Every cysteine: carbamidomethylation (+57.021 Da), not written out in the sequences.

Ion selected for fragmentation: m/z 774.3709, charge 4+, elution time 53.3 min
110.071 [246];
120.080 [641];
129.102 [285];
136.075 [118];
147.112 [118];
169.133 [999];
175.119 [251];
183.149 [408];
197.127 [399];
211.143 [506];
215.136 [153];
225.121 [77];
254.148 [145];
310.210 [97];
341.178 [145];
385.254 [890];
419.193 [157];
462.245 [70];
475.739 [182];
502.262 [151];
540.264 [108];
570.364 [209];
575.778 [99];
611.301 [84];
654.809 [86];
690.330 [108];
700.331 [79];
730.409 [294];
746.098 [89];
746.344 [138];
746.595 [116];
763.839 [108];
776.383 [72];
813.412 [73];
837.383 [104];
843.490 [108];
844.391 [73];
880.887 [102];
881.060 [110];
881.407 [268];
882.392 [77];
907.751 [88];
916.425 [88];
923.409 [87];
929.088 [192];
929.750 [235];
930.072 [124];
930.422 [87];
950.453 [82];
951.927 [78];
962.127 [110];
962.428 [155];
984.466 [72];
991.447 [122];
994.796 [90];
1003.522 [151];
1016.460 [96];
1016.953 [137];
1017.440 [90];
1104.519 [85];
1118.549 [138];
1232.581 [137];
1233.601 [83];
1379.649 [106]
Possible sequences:
1. IPVGSPFDHLEAASFM(+15.99)FNDCLCGKPLR, probability 0.99
Modified residues: oxidation on M16
Theoretical neutral mass: 3093.4511 Da
Mass error: +1.1 ppm
Bond coverage: 21 of 26
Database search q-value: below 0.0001
Order not fixed by the main ion series: G4-S5, P6-D8, G23-K24, P25-L26
What each peak is: [(169.133, "PV-CO internal"), (385.254, "y3"), (120.080, "Imm-F"), (211.143, "b2"), (183.149, "a2"), (197.127, "PV internal"), (730.409, "y6"), (175.119, "y1"), (110.071, "Imm-H"), (570.364, "y5"), (929.088, "y24 3+"), (475.739, "b9 2+"), (1003.522, "y8"), (502.262, "y8 2+"), (254.148, "PVG internal"), (746.344, "y26 4+ isotope"), (1118.549, "y9"), (1016.953, "y17 2+ isotope"), (1232.581, "y10"), (746.595, "y26 4+ 2nd isotope"), (962.127, "y25 3+"), (881.060, "y22 3+"), (763.839, "y12 2+"), (843.490, "y7"), (690.330, "y11 2+"), (1379.649, "y11"), (837.383, "y13 2+"), (880.887, "y14 2+"), (310.210, "b3"), (1016.460, "y17 2+"), (746.098, "y26 4+"), (916.425, "y15 2+"), (951.927, "y16 2+"), (813.412, "b8")]

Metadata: The sample was taken from Arabidopsis thaliana. Percoll-gradient nuclei isolation from seedlings; nuclear proteins stacked in SDS-PAGE gel, in-gel trypsin digestion; nanoAcquity nanoLC coupled to Q Exactive Plus, data-dependent acquisition, label-free XIC quantification (Proline). The sample: strain: Col-0; material: seedling nuclei; time: 15-day-old seedlings; medium: MS medium with 1% sucrose; extract: nuclear protein extract. The protein sample was treated with trypsin for digestion. Acquisition was done on Q Exactive Plus.